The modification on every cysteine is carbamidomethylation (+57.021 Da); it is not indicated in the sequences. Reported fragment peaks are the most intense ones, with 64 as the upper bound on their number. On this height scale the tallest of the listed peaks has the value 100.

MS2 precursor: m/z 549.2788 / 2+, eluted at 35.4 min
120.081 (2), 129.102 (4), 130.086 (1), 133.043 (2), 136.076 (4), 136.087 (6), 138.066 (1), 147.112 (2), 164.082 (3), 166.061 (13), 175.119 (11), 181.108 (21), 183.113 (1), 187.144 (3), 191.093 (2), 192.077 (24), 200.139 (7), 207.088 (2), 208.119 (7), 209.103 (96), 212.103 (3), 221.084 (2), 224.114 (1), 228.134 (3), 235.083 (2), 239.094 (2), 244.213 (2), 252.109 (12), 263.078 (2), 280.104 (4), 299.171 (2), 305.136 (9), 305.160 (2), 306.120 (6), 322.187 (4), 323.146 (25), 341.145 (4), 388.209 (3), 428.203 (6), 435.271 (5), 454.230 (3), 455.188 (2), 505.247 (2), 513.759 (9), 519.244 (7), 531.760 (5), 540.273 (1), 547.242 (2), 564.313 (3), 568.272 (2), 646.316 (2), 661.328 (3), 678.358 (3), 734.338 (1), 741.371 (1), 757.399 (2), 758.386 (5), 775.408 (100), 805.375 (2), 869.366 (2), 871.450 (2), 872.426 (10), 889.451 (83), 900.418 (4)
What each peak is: 175.119 (y1); 322.187 (y2); 435.271 (y3); 564.313 (y4); 678.358 (y5); 775.408 (y6); 388.209 (y6++); 889.451 (y7); 513.759 (y8++); 209.103 (b2); 323.146 (b3); 305.160 (y2-NH3); 661.328 (y5-NH3); 757.399 (y6-H2O); 758.386 (y6-NH3); 871.450 (y7-H2O); 872.426 (y7-NH3); 505.247 (y8-NH3++); 191.093 (b2-H2O); 305.136 (b3-H2O); 306.120 (b3-NH3); 181.108 (a2); 540.273 (precursor-H2O++); 212.103 (NP internal); 224.114 (HN-CO internal); 252.109 (HN internal); 341.145 (PNE internal); 454.230 (PNEI internal); 455.188 (NPNE internal); 120.081 (immonium F)
Possible sequences:
  AHNPNEIFR - 0.99
Theoretical neutral mass: 1096.5414 Da
Intensity explained: 76%
Taxon: Entamoeba histolytica
Residues whose order the peaks leave open: none

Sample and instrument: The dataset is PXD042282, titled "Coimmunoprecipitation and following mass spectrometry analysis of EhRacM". The sample material stems from Entamoeba histolytica HM-1:IMSS. Recorded for this sample: strain: HM-1:IMSS; material: trophozoites; genotype: HA-EhRacM overexpression; treatment: DSP crosslinking; medium: BIS medium; extract: anti-HA co-immunoprecipitation eluate. Cleaved with trypsin. For these measurements the instrument was Orbitrap Fusion Lumos.